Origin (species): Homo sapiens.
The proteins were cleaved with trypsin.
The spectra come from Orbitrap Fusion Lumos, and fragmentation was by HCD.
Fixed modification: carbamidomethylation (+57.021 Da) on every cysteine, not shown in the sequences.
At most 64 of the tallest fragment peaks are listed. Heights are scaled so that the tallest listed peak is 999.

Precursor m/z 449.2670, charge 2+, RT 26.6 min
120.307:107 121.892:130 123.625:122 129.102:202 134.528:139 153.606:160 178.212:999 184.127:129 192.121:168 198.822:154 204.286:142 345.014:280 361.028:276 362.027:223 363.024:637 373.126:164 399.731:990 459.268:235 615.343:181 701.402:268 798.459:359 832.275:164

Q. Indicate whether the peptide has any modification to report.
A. Modified: yes (a diglycine remnant of ubiquitin on K3).

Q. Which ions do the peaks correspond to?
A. y4 at 459.27; y5 at 701.40; y6 at 798.46; y6^2 at 399.73

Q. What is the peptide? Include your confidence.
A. VPK(gg)VGQR
Estimated confidence: firm, 98%
Runners-up: none close